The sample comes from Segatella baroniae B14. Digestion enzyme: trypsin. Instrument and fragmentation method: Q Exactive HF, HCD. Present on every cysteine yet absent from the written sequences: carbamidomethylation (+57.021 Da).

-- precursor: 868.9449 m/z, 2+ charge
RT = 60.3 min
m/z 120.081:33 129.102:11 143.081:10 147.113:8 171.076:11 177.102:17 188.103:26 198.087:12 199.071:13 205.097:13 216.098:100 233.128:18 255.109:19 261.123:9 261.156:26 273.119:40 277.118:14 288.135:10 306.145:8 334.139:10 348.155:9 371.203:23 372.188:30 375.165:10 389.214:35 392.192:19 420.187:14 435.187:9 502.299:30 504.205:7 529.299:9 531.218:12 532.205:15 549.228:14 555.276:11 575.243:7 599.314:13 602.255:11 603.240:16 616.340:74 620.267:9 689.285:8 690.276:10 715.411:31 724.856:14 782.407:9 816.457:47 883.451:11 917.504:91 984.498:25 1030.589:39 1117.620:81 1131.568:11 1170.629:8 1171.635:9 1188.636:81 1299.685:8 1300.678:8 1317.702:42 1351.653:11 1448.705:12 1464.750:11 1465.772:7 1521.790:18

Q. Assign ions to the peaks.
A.
m/z 147.113: y1
m/z 261.156: y2
m/z 389.214: y3
m/z 502.299: y4
m/z 616.340: y5
m/z 715.411: y6
m/z 816.457: y7
m/z 917.504: y8
m/z 1030.589: y9
m/z 1117.620: y10
m/z 1317.702: y12
m/z 1521.790: y14
m/z 216.098: b2
m/z 273.119: b3
m/z 420.187: b4
m/z 549.228: b5
m/z 620.267: b6
m/z 129.102: y1-H2O
m/z 371.203: y3-H2O
m/z 372.188: y3-NH3
m/z 599.314: y5-NH3
m/z 1171.635: y11-NH3
m/z 1299.685: y12-H2O
m/z 1300.678: y12-NH3
m/z 198.087: b2-H2O
m/z 199.071: b2-NH3
m/z 255.109: b3-H2O
m/z 531.218: b5-H2O
m/z 532.205: b5-NH3
m/z 602.255: b6-H2O
m/z 603.240: b6-NH3
m/z 689.285: b7-H2O
m/z 690.276: b7-NH3
m/z 188.103: a2
m/z 392.192: a4
m/z 177.102: int(GF-CO)
m/z 205.097: int(GF)
m/z 277.118: int(FE)
m/z 288.135: int(TGF-H2O)
m/z 306.145: int(TGF)
m/z 334.139: int(GFE)
m/z 348.155: int(FEA)
m/z 435.187: int(TGFE)
m/z 120.081: imm. F

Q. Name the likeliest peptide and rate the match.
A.
1. NTGFEASLTTVNIQNK	0.99
Probably mixed in: SSNPYGFTTNLSASYK, charge 2, m/z 868.91; its peaks: y5 555.276, y7 782.407, y8 883.451, y9 984.498, y10 1131.568, y12 1351.653, y13 1448.705